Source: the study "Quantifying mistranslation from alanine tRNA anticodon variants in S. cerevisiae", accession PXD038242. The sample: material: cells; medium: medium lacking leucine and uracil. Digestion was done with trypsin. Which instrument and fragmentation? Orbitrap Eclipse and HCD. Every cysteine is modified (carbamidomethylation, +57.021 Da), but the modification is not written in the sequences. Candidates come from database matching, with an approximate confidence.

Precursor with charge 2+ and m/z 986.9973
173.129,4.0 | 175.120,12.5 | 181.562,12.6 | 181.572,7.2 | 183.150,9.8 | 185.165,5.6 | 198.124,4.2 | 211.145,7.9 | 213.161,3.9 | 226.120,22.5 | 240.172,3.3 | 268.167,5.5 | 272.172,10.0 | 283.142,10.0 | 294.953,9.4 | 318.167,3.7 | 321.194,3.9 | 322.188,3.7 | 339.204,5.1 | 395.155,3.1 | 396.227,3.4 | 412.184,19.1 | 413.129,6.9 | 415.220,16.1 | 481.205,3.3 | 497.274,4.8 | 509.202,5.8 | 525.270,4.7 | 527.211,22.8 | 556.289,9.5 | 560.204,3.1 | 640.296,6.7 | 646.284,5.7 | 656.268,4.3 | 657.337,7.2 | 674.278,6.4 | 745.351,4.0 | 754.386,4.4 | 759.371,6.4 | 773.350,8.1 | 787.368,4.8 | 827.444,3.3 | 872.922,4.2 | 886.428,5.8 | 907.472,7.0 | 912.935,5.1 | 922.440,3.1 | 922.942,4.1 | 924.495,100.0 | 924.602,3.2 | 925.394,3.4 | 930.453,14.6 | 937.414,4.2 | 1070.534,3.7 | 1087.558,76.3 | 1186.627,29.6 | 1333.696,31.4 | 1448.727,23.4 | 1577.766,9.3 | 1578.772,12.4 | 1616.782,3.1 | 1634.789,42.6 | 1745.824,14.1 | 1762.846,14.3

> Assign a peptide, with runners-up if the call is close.
1) LPQGEDFVYPK[Acetyl]TSFFR - 0.99

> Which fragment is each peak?
175.120 -> y1 | 183.150 -> a2 | 198.124 -> int(PQ-28) | 211.145 -> b2 | 226.120 -> int(PQ) | 240.172 -> int(PK[Acetyl]-28) | 268.167 -> int(PK[Acetyl]) | 283.142 -> int(PQG) | 321.194 -> b3-18 | 322.188 -> y2 | 339.204 -> b3 | 396.227 -> b4 | 412.184 -> int(PQGE) | 497.274 -> a5 | 525.270 -> b5 | 527.211 -> int(PQGED) | 556.289 -> y4 | 640.296 -> b6 | 657.337 -> y5 | 674.278 -> int(PQGEDF) | 759.371 -> a7 | 787.368 -> b7 | 827.444 -> y6 | 872.922 -> y14-18^2 | 886.428 -> b8 | 907.472 -> y7-17 | 924.495 -> y7 | 930.453 -> y15^2 | 1070.534 -> y8-17 | 1087.558 -> y8 | 1186.627 -> y9 | 1333.696 -> y10 | 1448.727 -> y11 | 1577.766 -> y12 | 1578.772 -> y12 iso1 | 1616.782 -> y13-18 | 1634.789 -> y13 | 1745.824 -> y14-17 | 1762.846 -> y14

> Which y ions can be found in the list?
y1, y2, y4, y5, y6, y7, y8, y9, y10, y11, y12, y13, y14 and y15.

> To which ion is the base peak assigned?
m/z 924.495 is due to y7, that is, the last 7 residues (PKTSFFR), charge 1+.

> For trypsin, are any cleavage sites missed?
It has none.

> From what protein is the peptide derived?
Dolichyl-phosphate-mannose--protein mannosyltransferase 3 (PMT3, P47190), residues 528 to 543.